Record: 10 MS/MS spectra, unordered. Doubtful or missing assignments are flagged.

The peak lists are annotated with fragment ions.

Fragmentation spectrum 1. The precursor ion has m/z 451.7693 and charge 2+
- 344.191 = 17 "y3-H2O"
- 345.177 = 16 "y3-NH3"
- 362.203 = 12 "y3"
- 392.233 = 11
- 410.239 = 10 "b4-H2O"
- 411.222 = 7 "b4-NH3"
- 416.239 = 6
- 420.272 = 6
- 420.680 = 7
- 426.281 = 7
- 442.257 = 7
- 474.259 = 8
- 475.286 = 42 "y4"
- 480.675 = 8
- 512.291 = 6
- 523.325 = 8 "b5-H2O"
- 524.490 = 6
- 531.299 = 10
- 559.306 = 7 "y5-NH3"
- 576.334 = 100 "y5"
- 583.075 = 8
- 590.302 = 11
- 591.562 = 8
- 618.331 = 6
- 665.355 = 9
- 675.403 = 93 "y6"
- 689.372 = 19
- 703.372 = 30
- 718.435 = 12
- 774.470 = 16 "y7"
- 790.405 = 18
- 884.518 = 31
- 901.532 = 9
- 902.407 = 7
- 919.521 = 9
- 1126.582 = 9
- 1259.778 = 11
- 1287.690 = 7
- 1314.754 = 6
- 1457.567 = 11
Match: QVVTLQSK
Estimated confidence: 0.98

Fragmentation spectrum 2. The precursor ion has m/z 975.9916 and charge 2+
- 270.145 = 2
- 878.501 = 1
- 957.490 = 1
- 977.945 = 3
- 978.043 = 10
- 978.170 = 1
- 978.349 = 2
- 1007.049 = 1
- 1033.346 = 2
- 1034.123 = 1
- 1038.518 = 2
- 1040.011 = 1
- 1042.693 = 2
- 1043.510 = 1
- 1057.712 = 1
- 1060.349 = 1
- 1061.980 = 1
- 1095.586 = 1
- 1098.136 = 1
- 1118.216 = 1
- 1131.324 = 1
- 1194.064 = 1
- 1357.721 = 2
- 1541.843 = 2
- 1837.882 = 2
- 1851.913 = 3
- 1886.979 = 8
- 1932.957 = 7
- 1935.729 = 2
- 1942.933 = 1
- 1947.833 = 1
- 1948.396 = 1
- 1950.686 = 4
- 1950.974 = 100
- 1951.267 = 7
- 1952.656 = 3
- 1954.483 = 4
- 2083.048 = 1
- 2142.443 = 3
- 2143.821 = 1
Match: none found

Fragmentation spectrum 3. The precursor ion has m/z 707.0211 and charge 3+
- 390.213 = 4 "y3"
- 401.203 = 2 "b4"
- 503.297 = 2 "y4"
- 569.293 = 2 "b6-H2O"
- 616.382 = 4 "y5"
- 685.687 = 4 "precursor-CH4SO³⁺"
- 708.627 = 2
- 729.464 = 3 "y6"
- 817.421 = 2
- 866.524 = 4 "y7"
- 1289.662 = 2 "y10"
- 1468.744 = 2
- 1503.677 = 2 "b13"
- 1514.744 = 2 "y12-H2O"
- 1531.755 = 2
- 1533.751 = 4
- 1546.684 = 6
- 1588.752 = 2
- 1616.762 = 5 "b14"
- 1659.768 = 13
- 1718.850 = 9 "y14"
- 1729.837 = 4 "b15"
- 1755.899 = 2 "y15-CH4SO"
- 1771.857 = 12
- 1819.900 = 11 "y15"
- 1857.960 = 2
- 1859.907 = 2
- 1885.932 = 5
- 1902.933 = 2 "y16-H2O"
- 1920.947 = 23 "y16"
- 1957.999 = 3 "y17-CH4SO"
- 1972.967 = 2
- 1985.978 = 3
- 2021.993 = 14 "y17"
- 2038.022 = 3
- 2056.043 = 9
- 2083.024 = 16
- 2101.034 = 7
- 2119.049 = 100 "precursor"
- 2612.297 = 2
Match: PTTTSVQDEFM[+15.9949]HLLLWGK
Estimated confidence: 0.90

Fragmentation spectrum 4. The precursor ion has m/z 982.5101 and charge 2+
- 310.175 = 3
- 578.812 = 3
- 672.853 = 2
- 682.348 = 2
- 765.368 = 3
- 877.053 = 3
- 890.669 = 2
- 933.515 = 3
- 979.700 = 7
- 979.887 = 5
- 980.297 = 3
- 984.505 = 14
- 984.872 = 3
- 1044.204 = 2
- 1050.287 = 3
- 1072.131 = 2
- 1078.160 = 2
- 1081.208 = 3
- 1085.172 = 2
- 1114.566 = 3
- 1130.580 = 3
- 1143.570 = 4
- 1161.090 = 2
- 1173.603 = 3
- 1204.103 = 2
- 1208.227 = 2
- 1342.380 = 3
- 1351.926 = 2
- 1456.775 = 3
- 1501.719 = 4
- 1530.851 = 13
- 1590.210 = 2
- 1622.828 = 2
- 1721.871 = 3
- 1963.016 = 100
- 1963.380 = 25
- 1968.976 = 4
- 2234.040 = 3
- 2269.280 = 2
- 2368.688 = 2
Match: no peptide assigned

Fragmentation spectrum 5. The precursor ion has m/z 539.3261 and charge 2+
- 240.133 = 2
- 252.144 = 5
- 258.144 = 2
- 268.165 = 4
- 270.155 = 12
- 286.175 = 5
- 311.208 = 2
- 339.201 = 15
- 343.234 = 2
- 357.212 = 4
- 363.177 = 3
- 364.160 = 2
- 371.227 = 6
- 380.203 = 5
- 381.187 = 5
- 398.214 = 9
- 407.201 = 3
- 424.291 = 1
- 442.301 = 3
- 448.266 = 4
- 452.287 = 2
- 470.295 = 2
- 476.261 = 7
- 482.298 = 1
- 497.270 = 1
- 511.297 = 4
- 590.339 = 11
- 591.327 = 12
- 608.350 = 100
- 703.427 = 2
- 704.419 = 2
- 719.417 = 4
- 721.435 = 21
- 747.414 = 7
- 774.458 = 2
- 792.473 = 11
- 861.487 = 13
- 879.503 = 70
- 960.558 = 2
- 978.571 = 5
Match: not identified

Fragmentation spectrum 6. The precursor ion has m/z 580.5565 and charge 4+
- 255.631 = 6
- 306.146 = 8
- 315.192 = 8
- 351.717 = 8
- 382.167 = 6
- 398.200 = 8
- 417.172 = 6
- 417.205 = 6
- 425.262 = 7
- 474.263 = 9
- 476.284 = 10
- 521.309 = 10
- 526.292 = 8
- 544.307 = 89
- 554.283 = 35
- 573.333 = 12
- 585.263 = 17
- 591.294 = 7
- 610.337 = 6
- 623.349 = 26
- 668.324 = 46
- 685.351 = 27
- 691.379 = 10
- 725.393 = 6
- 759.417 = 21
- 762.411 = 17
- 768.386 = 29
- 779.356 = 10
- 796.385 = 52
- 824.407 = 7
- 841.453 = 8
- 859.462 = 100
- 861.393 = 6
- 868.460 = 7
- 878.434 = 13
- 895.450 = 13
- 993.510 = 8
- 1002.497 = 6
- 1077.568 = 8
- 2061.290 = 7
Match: unassigned

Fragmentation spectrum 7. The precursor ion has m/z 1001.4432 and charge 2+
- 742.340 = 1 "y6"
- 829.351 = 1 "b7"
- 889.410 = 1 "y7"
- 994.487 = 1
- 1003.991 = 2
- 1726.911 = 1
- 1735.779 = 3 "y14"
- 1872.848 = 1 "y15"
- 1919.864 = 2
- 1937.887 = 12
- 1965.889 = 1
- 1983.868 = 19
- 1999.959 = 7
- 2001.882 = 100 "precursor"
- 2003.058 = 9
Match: EHM[+15.9949]TTNVFHFTFMSEK
Estimated confidence: 0.90

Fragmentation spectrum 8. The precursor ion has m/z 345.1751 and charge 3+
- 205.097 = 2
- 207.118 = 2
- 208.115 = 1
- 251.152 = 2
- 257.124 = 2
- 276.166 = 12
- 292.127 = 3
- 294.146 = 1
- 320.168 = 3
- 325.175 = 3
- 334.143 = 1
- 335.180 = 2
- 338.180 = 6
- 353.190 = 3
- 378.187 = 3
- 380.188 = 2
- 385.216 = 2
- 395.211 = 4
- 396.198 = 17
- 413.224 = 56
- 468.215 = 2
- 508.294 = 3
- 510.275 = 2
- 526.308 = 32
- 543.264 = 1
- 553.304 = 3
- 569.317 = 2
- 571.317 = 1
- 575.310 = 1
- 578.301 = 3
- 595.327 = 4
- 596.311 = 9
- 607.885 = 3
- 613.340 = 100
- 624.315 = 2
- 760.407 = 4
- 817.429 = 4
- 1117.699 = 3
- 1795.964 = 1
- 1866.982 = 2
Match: unassigned

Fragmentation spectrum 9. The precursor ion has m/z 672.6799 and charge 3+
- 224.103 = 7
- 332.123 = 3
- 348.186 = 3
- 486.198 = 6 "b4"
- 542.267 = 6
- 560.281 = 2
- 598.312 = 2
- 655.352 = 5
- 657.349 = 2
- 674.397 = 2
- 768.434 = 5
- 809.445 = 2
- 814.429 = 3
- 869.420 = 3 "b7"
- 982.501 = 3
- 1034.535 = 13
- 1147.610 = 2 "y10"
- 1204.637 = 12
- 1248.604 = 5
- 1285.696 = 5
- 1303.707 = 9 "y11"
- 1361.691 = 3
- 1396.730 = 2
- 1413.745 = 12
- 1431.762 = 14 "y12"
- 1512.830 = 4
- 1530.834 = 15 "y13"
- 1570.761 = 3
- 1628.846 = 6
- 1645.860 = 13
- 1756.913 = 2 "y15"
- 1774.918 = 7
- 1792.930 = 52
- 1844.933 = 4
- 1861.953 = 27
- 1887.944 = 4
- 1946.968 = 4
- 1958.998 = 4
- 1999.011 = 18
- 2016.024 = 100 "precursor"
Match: MQPEVQRAC[+57.0215]GLVGRC[+57.0215]VR
Estimated confidence: 0.45

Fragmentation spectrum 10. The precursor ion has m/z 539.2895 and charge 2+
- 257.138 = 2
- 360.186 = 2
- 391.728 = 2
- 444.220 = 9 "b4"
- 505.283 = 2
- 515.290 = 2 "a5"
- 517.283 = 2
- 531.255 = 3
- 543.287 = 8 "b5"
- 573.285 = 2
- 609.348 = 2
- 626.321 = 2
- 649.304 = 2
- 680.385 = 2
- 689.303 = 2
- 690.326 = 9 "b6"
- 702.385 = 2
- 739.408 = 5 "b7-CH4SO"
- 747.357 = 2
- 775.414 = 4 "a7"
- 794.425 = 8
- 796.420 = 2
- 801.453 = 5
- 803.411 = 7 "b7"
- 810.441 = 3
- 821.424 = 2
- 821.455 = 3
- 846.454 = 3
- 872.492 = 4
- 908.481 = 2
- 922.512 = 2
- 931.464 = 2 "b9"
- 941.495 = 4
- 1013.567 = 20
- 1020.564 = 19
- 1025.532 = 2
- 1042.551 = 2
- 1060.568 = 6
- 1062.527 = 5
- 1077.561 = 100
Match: RATDVM[+15.9949]IAGK
Estimated confidence: 0.75

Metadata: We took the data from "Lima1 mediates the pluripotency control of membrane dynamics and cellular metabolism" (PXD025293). The sample analysed here came from Mus musculus. Protease for the digest: trypsin. Mass spectrometer used: timsTOF Pro. Fragment peaks have been charge-reduced to 1+ wherever their charge could be determined.